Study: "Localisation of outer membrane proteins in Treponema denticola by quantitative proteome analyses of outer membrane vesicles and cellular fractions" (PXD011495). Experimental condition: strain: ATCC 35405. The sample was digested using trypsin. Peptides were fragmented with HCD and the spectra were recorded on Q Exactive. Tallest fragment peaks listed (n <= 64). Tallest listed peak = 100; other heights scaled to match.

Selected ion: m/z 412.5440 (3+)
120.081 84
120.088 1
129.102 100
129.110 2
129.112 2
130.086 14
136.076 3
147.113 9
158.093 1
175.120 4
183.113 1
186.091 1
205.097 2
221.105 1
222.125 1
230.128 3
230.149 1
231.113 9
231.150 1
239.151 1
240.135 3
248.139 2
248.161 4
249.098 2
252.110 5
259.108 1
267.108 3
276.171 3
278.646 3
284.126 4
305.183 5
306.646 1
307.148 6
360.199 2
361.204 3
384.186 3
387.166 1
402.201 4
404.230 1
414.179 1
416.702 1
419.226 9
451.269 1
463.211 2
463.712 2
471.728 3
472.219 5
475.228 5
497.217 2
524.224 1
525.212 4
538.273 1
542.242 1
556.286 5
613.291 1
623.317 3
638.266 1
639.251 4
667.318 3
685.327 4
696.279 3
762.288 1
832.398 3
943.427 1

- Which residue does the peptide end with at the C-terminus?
  Lysine (K).

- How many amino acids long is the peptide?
  The peptide is 10 residues long.

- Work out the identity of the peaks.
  [(120.081, "imm. F"), (129.102, "y1-H2O"), (130.086, "y1-NH3"), (147.113, "y1"), (230.149, "y2-H2O"), (248.161, "y2"), (249.098, "int(EH-H2O)"), (252.110, "int(HN)"), (267.108, "int(EH)"), (276.171, "b2"), (278.646, "y5++"), (305.183, "y3"), (402.201, "y4-NH3"), (404.230, "b3"), (414.179, "int(FEH)"), (416.702, "y7++"), (419.226, "y4"), (471.728, "y8-H2O++"), (472.219, "y8-NH3++"), (538.273, "y5-H2O"), (556.286, "y5"), (667.318, "y6-H2O"), (685.327, "y6"), (832.398, "y7"), (943.427, "y8-NH3")]

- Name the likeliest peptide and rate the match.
  FKQFEHNGTK, 99%

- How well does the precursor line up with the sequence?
  The calculated m/z comes out at 412.5438, for an error of +0.6 ppm.

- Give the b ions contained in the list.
  b2 and b3.